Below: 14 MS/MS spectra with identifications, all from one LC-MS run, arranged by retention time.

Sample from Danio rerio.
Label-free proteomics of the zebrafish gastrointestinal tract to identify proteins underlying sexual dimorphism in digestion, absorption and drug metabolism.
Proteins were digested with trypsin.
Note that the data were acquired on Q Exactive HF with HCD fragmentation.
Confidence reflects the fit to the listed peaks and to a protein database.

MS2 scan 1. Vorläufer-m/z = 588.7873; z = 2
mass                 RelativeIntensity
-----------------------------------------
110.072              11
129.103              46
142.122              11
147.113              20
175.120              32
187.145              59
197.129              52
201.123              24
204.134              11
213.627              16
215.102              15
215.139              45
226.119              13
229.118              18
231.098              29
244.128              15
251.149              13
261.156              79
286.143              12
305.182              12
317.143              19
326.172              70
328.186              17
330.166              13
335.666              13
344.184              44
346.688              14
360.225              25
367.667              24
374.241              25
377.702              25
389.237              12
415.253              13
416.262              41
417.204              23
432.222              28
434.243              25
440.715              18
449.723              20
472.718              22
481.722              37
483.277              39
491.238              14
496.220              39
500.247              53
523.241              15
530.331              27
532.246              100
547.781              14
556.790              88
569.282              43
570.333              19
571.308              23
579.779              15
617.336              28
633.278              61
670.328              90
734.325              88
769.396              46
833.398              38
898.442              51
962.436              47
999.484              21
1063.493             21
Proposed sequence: ITEVTHSSM[Oxidation]R
Certainty: high
Fragment annotation: {"y9^2+": 532.246, "y6-CH4SO": 670.328, "precursor-CH4SO^2+": 556.790, "y6": 734.325, "b3-H2O": 326.172, "y5": 633.278, "a2": 187.145, "y9-CH4SO^2+": 500.247, "b2-H2O": 197.129, "y8-CH4SO": 898.442, "y8": 962.436, "y7-CH4SO": 769.396, "b2": 215.139, "b3": 344.184, "y5-CH4SO": 569.282, "y4": 496.220, "y7": 833.398, "y8^2+": 481.722, "y1": 175.120, "internal-TE": 231.098, "y4-CH4SO": 432.222, "internal-VT": 201.123, "y6^2+": 367.667, "y7^2+": 417.204, "y8-H2O^2+": 472.718, "y9-CH4SO": 999.484, "y9": 1063.493, "y8-CH4SO^2+": 449.723, "y5^2+": 317.143, "internal-EV": 229.118, "precursor-H2O^2+": 579.779, "y9-H2O^2+": 523.241, "y6-CH4SO^2+": 335.666, "internal-TEV": 330.166, "imm H": 110.072}

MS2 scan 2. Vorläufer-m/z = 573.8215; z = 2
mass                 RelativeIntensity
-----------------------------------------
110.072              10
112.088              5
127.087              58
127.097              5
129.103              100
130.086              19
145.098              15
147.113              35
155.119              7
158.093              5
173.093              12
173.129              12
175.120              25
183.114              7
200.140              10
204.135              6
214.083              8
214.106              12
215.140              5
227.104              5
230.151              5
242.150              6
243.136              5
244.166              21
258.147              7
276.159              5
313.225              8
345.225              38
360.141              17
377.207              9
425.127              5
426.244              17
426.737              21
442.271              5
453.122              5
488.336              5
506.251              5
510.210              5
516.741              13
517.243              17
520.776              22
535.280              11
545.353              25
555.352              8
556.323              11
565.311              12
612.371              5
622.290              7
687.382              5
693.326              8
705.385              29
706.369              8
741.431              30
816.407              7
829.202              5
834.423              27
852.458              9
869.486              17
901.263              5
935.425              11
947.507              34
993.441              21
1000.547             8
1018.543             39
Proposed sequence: KAIEGIGTTEK
Certainty: high
Fragment annotation: {"y1-H2O": 129.103, "y10": 1018.543, "y1": 147.113, "y9": 947.507, "y7": 705.385, "y8": 834.423, "y1-NH3": 130.086, "precursor-NH3^2+": 565.311, "y5": 535.280, "b2": 200.140, "y3": 377.207, "b10": 1000.547, "b3": 313.225, "y8-H2O": 816.407, "b2-NH3": 183.114, "y2-H2O": 258.147, "b6": 612.371, "b4": 442.271, "y2": 276.159, "y7-H2O": 687.382}

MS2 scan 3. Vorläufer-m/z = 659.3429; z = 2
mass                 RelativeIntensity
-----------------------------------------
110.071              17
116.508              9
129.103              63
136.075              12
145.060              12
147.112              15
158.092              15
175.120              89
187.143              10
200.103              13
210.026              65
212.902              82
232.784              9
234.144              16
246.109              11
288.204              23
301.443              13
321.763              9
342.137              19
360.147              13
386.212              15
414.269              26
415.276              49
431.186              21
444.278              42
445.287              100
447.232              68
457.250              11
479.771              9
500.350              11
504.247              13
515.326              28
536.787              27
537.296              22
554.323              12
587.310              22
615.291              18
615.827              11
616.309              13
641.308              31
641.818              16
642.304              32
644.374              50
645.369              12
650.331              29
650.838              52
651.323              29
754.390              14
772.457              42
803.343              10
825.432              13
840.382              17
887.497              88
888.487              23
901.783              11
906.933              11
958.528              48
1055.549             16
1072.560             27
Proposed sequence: SGTNADKENLIR
Certainty: high
Fragment annotation: {"y1": 175.120, "y7": 887.497, "precursor-NH3^2+": 650.838, "y5": 644.374, "y8": 958.528, "y6": 772.457, "precursor-H2O^2+": 650.331, "y4": 515.326, "y9^2+": 536.787, "y9": 1072.560, "y2": 288.204, "y10^2+": 587.310, "b5": 431.186, "b4-H2O": 342.137, "y9-NH3": 1055.549, "y1-NH3": 158.092, "b4": 360.147, "b2": 145.060, "b3": 246.109, "y11^2+": 615.827, "b8": 803.343, "y8^2+": 479.771}

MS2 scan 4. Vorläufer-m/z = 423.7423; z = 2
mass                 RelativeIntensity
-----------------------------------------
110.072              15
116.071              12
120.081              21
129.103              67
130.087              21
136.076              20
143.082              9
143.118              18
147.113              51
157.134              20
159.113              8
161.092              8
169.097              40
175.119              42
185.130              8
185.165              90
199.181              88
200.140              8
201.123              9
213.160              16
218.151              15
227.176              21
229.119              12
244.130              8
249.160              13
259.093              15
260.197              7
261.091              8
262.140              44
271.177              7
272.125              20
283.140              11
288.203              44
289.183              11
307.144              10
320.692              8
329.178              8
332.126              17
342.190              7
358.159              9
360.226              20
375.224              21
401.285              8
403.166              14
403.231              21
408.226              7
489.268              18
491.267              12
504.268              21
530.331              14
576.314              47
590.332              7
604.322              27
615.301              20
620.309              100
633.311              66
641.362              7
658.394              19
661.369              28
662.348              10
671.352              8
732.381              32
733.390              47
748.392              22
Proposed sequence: IIMEAAAK
Certainty: high
Fragment annotation: {"y6": 620.309, "a2": 199.181, "y1-H2O": 129.103, "y1": 147.113, "y7": 733.390, "y1-NH3": 130.087, "b2": 227.176, "internal-EAA": 272.125, "y4": 360.226, "y5": 489.268, "internal-MEA": 332.126, "y2": 218.151, "internal-MEAA": 403.166, "y2-NH3": 201.123, "y2-H2O": 200.140, "y3-H2O": 271.177}

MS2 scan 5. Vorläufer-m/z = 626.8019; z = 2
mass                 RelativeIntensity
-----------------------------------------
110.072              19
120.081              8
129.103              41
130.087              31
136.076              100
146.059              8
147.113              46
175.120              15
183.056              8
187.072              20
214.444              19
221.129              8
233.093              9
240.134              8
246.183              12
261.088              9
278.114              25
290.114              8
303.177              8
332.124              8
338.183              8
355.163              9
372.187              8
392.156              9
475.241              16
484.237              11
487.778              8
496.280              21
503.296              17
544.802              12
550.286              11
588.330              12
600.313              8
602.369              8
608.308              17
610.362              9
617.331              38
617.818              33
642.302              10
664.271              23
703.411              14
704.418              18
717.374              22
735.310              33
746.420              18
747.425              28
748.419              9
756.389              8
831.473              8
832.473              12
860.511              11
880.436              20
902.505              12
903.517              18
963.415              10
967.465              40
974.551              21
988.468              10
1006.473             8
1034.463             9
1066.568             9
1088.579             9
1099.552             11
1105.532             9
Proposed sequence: EGVSYEIHYR
Certainty: high
Fragment annotation: {"imm Y": 136.076, "y7": 967.465, "y5": 717.374, "b2": 187.072, "y6": 880.436, "imm H": 110.072, "y3": 475.241, "y1": 175.120, "y4": 588.330, "y7^2+": 484.237, "b4-H2O": 355.163, "y9-H2O": 1105.532, "y2": 338.183}
Probably mixed in: YNNLHISYVK, charge 2, m/z 625.83; its peaks: y1 147.113, y2 246.183, b2 278.114, b3 392.156, y4 496.280, b5 642.302, y6 746.420

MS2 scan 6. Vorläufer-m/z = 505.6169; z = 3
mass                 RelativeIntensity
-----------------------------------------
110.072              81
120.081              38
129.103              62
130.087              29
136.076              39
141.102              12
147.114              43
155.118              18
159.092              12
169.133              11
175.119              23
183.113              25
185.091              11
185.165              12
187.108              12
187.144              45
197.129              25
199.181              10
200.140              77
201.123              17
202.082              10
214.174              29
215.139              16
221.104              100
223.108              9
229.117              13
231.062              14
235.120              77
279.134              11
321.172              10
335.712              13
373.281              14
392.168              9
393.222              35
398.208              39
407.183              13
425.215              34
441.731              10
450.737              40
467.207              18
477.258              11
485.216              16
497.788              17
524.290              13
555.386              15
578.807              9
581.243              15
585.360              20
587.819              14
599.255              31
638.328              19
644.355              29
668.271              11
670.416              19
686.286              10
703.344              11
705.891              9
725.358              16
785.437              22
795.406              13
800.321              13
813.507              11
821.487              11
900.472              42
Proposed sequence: NILESHHVPELVK
Certainty: fairly high
Fragment annotation: {"imm H": 110.072, "a2": 200.140, "y1-H2O": 129.103, "y1": 147.114, "y11^2+": 644.355, "y1-NH3": 130.087, "y5": 585.360, "y10^2+": 587.819, "y7": 821.487, "y10-H2O^2+": 578.807}

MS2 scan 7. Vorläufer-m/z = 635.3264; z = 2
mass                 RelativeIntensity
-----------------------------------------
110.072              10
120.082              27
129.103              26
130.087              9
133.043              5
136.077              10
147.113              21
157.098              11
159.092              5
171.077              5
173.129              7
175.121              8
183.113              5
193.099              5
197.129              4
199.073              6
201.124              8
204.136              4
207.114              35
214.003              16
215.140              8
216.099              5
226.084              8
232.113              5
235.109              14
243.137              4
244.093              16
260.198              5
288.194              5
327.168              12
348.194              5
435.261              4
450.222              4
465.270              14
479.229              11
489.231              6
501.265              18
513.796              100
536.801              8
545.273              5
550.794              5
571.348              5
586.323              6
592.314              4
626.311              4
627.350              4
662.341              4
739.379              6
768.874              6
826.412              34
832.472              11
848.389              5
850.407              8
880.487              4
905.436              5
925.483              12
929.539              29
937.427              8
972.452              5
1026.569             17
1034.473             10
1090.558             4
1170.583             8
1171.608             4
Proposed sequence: VGSTVSFIC[Carbamidomethyl]TAK
Certainty: high
Fragment annotation: {"y7": 826.412, "imm F": 120.082, "a2": 129.103, "y1": 147.113, "b4-H2O": 327.168, "y8": 925.483, "b2": 157.098, "y4": 479.229, "y1-NH3": 130.087, "y11": 1170.583, "y2-NH3": 201.124, "y6": 739.379, "internal-SFI": 348.194, "imm C(cam)": 133.043, "y5": 592.314}

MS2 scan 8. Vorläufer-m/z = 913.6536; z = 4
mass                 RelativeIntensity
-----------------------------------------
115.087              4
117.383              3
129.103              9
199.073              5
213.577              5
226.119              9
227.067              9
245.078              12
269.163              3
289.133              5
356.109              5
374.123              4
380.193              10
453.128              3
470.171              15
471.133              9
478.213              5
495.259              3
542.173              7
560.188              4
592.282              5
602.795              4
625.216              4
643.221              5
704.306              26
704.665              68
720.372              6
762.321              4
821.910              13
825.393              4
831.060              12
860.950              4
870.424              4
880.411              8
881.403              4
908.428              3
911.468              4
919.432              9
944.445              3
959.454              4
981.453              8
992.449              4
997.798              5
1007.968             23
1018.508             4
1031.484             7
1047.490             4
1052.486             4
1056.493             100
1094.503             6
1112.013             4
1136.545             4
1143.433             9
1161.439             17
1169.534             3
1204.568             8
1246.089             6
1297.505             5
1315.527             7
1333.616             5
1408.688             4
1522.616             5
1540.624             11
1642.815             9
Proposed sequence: EDEDATC[Carbamidomethyl]KPDPGPQPPC[Carbamidomethyl]DPVLEGEVSKPENC[Carbamidomethyl]GK
Certainty: high
Fragment annotation: {"y19^2+": 1056.493, "y19^3+": 704.665, "y6": 704.306, "y18^2+": 1007.968, "b10": 1161.439, "internal-PPC[Carbamidomethyl]D": 470.171, "y15^2+": 821.910, "y23^3+": 831.060, "b2": 245.078, "b14": 1540.624, "internal-PGPQ": 380.193, "b4-H2O": 471.133, "b10-H2O": 1143.433, "y8": 919.432, "internal-PQ": 226.119, "y1-H2O": 129.103, "b2-H2O": 227.067, "y15": 1642.815, "y11": 1204.568, "b12": 1315.527, "b5-H2O": 542.173, "y28^3+": 1031.484, "y23^2+": 1246.089, "b3-H2O": 356.109, "b12-H2O": 1297.505, "internal-C[Carbamidomethyl]K": 289.133, "b6-H2O": 643.221, "y12": 1333.616, "y27^3+": 997.798, "b14-H2O": 1522.616, "y4": 478.213, "y16-H2O^2+": 870.424, "y9": 1018.508, "y19-H2O^2+": 1047.490, "b5": 560.188, "b3": 374.123, "y20-NH3^2+": 1112.013, "y11^2+": 602.795, "y17^2+": 959.454, "y26^3+": 944.445}

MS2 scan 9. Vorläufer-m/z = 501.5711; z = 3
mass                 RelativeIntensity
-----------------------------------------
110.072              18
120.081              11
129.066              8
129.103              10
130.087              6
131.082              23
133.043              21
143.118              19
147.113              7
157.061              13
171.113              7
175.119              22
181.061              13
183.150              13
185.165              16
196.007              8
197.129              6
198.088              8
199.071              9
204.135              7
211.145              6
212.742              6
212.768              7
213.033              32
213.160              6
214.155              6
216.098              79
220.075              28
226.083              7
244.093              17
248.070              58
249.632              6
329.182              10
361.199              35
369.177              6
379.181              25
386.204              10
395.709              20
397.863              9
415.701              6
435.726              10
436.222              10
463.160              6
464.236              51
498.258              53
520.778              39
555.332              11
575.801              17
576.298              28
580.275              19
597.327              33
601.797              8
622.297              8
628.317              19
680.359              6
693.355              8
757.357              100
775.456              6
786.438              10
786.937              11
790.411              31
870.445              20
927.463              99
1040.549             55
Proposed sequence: SC[Carbamidomethyl]SQLGIC[Carbamidomethyl]VHWR
Certainty: high
Fragment annotation: {"y5": 757.357, "y7": 927.463, "internal-SQ": 216.098, "b2": 248.070, "y8": 1040.549, "y3": 498.258, "y7^2+": 464.236, "y8^2+": 520.778, "y2": 361.199, "y4": 597.327, "y9-NH3^2+": 576.298, "a2": 220.075, "y5^2+": 379.181, "y1": 175.119, "imm C(cam)": 133.043, "y6": 870.445, "internal-LG-CO": 143.118, "y10^2+": 628.317, "imm H": 110.072, "internal-SQLG": 386.204, "y6^2+": 435.726, "internal-SQL": 329.182, "internal-SQ-H2O": 198.088, "internal-LG": 171.113, "y3^2+": 249.632, "b4": 463.160}

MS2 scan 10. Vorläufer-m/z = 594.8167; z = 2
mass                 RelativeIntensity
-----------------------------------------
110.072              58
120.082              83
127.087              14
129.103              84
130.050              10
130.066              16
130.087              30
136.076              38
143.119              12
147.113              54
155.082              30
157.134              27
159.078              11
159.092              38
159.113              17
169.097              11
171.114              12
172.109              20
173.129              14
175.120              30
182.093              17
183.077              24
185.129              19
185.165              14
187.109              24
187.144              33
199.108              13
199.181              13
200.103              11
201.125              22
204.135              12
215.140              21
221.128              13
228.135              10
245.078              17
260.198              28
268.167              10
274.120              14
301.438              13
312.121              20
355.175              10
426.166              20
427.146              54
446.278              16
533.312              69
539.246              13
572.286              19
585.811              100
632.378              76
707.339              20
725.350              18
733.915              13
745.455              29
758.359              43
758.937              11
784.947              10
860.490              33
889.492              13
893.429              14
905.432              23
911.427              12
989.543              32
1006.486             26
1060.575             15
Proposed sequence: QAEDIVSWLK
Certainty: high
Fragment annotation: {"precursor-H2O^2+": 585.811, "y1-H2O": 129.103, "y5": 632.378, "y4": 533.312, "b4-NH3": 427.146, "y1": 147.113, "imm W": 159.092, "y7": 860.490, "y8": 989.543, "y1-NH3": 130.087, "y6": 745.455, "y2": 260.198, "internal-VS": 187.109, "b2-NH3": 183.077, "b3-NH3": 312.121, "b4-H2O": 426.166, "a2": 172.109, "b7-H2O": 725.350, "b2-H2O": 182.093, "internal-VS-CO": 159.113, "internal-ED": 245.078, "y3": 446.278, "y9": 1060.575, "internal-SW": 274.120, "b5-H2O": 539.246, "b8-H2O": 911.427, "b2": 200.103, "internal-VS-H2O": 169.097}

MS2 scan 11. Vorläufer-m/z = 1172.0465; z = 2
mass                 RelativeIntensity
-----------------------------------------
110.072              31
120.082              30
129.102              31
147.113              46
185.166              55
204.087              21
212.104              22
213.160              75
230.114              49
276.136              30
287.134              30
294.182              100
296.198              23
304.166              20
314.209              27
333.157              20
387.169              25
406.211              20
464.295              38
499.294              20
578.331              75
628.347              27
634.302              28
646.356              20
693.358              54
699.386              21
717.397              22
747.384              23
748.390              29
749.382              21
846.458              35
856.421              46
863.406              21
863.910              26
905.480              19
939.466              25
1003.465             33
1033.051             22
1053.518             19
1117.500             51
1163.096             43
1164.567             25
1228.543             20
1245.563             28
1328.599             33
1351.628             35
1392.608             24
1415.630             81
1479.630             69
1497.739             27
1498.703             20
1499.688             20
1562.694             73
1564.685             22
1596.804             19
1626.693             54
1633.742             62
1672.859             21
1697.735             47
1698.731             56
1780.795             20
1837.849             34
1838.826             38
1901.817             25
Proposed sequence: VLTQGFAFSM[Oxidation]QNM[Oxidation]YDNGIFK
Certainty: high
Fragment annotation: {"y2": 294.182, "y12-CH4SO": 1415.630, "y5": 578.331, "b2": 213.160, "y13-CH4SO": 1562.694, "y12": 1479.630, "y14-CH4SO": 1633.742, "y14 iso1": 1698.731, "a2": 185.166, "y13": 1626.693, "y6": 693.358, "y9": 1117.500, "internal-TQ": 230.114, "y14": 1697.735, "y7": 856.421, "y1": 147.113, "b8-H2O": 846.458, "y8": 1003.465, "y11-CH4SO": 1328.599, "y1-H2O": 129.102, "internal-GFA": 276.136, "imm F": 120.082, "internal-TQG": 287.134, "y10": 1245.563, "b6-H2O": 628.347, "b3": 314.209, "y16": 1901.817, "y8-CH4SO": 939.466, "y11": 1392.608, "b3-H2O": 296.198, "b7": 717.397, "internal-TQ-H2O": 212.104, "b7-H2O": 699.386, "b5": 499.294, "b6": 646.356, "internal-QGF": 333.157, "y15-CH4SO": 1780.795, "y10-NH3": 1228.543}

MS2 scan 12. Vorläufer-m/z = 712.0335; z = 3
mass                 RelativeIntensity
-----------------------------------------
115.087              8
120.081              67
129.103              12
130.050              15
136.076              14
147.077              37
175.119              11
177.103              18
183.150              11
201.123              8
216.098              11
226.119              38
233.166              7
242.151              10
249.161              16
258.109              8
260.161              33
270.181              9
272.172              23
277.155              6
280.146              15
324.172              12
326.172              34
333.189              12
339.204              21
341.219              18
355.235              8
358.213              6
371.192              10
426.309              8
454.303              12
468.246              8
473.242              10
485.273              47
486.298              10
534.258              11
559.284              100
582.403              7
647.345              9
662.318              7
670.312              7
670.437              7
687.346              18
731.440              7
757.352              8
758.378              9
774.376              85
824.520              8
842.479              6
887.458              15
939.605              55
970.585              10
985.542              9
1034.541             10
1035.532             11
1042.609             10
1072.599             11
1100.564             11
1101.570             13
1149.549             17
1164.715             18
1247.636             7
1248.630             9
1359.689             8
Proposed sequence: LYGAELQPLDFISQPEASR
Certainty: high
Fragment annotation: {"y5": 559.284, "y7": 774.376, "imm F": 120.081, "internal-QP": 226.119, "internal-PLD": 326.172, "internal-LQP": 339.204, "y6": 687.346, "y10": 1149.549, "a2": 249.161, "y5^2+": 280.146, "y8": 887.458, "imm Y": 136.076, "b10 iso1": 1101.570, "y3": 333.189, "b5": 534.258, "b10": 1100.564, "internal-SQ": 216.098, "y1": 175.119, "internal-ELQ": 371.192, "y9": 1034.541, "internal-PLDF": 473.242, "internal-LQ": 242.151, "b11 iso1": 1248.630, "b7-NH3": 758.378, "b6": 647.345, "b9": 985.542, "y7-NH3": 757.352, "internal-GAE": 258.109, "internal-ELQP": 468.246, "internal-IS": 201.123, "y12": 1359.689, "y6-NH3": 670.312, "b11": 1247.636, "b2": 277.155}

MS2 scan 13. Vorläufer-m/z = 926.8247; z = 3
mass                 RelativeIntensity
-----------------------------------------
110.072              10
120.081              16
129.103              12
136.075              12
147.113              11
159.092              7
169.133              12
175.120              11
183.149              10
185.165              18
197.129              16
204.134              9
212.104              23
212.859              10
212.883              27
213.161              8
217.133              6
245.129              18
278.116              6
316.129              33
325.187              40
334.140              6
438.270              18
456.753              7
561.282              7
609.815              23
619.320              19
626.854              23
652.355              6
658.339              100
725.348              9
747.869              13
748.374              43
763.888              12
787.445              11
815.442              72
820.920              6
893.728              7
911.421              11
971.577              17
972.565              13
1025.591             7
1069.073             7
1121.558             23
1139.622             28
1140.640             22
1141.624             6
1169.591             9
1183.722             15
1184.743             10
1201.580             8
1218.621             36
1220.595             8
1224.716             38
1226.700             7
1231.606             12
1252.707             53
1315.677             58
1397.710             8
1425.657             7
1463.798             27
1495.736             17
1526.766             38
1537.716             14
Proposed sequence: ARYEVPVPLNLPNPPPLWGEQTYK
Certainty: high
Fragment annotation: {"y11^2+": 658.339, "b7": 815.442, "y11": 1315.677, "b11": 1252.707, "internal-PLN": 325.187, "y13": 1526.766, "a11": 1224.716, "y10": 1218.621, "b10": 1139.622, "b13": 1463.798, "internal-PN": 212.104, "y10^2+": 609.815, "y9": 1121.558, "b11^2+": 626.854, "b5": 619.320, "internal-PLNL": 438.270, "internal-VP": 197.129, "imm Y": 136.075, "y13^2+": 763.888, "y1-H2O": 129.103, "internal-VP-CO": 169.133, "y1": 147.113, "a7": 787.445, "y7": 911.421, "y6": 725.348, "y10-NH3": 1201.580, "b8^2+": 456.753, "b9": 1025.591, "imm W": 159.092, "y9^2+": 561.282}

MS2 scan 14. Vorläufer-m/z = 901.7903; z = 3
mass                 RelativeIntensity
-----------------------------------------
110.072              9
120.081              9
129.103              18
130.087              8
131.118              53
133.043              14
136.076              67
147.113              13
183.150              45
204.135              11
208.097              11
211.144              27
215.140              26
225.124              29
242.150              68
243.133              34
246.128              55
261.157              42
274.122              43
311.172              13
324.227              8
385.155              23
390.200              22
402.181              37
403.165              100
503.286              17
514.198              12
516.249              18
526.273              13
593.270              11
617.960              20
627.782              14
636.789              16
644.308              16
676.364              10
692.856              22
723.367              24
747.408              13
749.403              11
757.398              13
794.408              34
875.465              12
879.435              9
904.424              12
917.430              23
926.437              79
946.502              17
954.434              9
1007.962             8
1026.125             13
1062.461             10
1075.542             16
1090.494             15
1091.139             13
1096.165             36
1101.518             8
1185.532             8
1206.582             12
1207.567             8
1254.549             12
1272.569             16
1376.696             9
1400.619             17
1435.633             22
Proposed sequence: ISVHYNIHSLYGLMEAQATESALR
Certainty: fairly high
Fragment annotation: {"imm Y": 136.076, "b12^2+": 692.856, "y9": 946.502, "y10": 1075.542, "b9^2+": 526.273, "y7": 747.408, "y8": 875.465, "y11": 1206.582, "b13^2+": 749.403, "y6": 676.364, "b15^2+": 879.435, "imm H": 110.072, "y13": 1376.696}